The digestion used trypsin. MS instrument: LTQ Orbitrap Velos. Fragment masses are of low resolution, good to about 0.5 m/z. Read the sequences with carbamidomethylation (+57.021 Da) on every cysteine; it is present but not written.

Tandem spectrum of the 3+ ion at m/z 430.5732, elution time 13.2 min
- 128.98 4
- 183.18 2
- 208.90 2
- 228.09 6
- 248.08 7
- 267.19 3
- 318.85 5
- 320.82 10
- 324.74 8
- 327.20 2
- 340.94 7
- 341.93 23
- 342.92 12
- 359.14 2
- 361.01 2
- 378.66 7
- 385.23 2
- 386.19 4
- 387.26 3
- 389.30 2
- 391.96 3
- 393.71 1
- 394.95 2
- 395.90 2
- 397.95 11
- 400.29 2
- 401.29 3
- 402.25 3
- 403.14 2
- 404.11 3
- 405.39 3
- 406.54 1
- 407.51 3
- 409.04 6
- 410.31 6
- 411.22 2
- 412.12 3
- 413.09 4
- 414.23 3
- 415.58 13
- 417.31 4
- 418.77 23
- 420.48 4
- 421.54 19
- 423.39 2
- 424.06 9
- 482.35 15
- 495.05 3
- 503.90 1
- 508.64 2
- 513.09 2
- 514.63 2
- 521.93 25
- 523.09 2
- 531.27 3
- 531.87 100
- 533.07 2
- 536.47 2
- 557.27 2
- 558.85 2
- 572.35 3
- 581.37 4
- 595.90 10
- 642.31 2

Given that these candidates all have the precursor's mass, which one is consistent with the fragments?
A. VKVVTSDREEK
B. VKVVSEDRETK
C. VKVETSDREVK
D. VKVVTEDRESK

B, VKVVSEDRETK. Count of matched b and y ions: 7 for A, 14 for B, 10 for C and 7 for D.

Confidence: 0.99
Marked peaks: b2 (228.09) | y5 2+ (324.74) | y10 3+ (397.95) | y8 2+ (482.35) | b9 2+ (521.93) | y9 2+ (531.87) | y10 2+ (595.90) | b6 (642.31)